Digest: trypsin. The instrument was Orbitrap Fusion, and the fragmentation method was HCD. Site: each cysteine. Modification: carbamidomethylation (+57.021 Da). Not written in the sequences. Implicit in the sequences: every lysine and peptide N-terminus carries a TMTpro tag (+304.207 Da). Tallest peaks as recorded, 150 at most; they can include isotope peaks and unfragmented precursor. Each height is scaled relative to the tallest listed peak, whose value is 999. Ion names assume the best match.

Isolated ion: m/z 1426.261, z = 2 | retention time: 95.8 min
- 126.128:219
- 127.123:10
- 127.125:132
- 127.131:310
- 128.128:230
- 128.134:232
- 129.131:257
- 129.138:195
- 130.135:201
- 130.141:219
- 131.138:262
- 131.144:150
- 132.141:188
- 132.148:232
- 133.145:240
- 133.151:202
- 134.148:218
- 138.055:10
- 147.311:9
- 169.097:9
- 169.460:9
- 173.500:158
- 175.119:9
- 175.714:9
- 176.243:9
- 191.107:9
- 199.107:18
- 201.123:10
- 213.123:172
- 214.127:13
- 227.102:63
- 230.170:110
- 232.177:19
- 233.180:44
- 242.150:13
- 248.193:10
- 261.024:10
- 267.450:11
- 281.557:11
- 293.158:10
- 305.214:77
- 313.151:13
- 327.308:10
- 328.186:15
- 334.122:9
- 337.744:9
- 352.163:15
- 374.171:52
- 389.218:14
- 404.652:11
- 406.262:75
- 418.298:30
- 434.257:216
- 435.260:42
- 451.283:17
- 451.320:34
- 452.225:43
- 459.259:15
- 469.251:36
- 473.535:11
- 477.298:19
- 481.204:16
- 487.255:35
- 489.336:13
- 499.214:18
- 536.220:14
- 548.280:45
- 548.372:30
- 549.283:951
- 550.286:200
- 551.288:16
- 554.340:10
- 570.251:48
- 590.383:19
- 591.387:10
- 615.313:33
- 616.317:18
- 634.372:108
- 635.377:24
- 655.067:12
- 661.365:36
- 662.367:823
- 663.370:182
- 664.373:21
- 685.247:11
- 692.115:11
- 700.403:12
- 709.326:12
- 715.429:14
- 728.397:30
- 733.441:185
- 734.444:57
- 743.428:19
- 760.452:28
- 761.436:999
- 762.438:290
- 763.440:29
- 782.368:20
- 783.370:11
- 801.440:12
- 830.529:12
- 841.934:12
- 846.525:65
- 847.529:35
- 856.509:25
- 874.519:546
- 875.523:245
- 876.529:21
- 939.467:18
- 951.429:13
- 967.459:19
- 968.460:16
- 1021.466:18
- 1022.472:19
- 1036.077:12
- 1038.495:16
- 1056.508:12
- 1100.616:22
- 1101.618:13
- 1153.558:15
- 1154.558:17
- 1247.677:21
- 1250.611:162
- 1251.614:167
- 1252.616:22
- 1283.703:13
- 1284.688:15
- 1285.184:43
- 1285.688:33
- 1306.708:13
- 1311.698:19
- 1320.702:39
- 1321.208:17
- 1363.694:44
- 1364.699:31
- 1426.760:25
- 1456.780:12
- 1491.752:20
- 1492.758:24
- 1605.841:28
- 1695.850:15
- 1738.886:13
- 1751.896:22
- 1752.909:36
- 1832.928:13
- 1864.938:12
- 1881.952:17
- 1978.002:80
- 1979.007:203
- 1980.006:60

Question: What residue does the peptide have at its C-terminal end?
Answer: Proline, P.

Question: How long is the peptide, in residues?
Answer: 23 amino acid residues.

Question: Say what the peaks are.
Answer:
- y2+, 213.12
- y8+, 782.37
- y11+, 1153.56
- y12+, 1250.61
- y13+, 1363.69
- y14+, 1491.75
- y16+, 1751.90
- y18+, 1978.00
- b1+, 434.26
- b2+, 549.28
- b3+, 662.37
- b4+, 761.44
- b5+, 874.52
- b7+, 1100.62
- b8+, 1247.68
- b20++, 1284.69
- b4-H2O+, 743.43
- b5-H2O+, 856.51
- b21-NH3++, 1311.70
- a1+, 406.26
- a3+, 634.37
- a4+, 733.44
- a5+, 846.53
- internal AP, 169.10
- internal PE-CO, 199.11
- internal PE, 227.10
- internal LQ, 242.15
- internal PSQ, 313.15
- internal DLV, 328.19
- internal PEF, 374.17
- internal FLQ, 389.22
- internal PSQR, 469.25
- internal LPEF, 487.26
- internal PGSQE, 499.21
- internal PGSQEA, 570.25
- internal PEFLQ, 615.31
- internal PEFLQL, 728.40
- cleaved tag, 305.21
- reporter ion, 126.13
- reporter ion, 127.12
- reporter ion, 127.13
- reporter ion, 127.13
- reporter ion, 128.13
- reporter ion, 128.13
- reporter ion, 129.13
- reporter ion, 129.14
- reporter ion, 130.14
- reporter ion, 130.14
- reporter ion, 131.14
- reporter ion, 131.14
- reporter ion, 132.14
- reporter ion, 132.15
- reporter ion, 133.15
- reporter ion, 133.15
- reporter ion, 134.15
- y2+ 13C, 214.13
- b1+ 13C, 435.26
- b2+ 13C, 550.29
- b2+ 13C2, 551.29
- internal PEFLQ 13C, 616.32
- a3+ 13C, 635.38
- b3+ 13C, 663.37
- b3+ 13C2, 664.37
- a4+ 13C, 734.44
- b4+ 13C, 762.44
- b4+ 13C2, 763.44
- y8+ 13C, 783.37
- a5+ 13C, 847.53
- b5+ 13C, 875.52
- b5+ 13C2, 876.53
- b7+ 13C, 1101.62
- y11+ 13C, 1154.56
- y12+ 13C, 1251.61
- y12+ 13C2, 1252.62
- b20++ 13C, 1285.18
- b20++ 13C2, 1285.69
- y13+ 13C, 1364.70
- y14+ 13C, 1492.76
- y16+ 13C, 1752.91

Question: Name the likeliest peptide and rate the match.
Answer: EDLVLPEFLQLPSQRPGSQEAPP [99%]

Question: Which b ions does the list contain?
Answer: b1, b2, b3, b4, b5, b7, b8 and b20.

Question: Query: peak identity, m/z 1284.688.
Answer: The signal at m/z 1284.688 corresponds to b20++, namely the first 20 residues (EDLVLPEFLQLPSQRPGSQE), charge 2+.

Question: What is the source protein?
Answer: Regulator of G-protein signaling 14 (Rgs14, O08773), residues 522 to 544.

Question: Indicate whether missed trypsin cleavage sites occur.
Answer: Zero missed sites.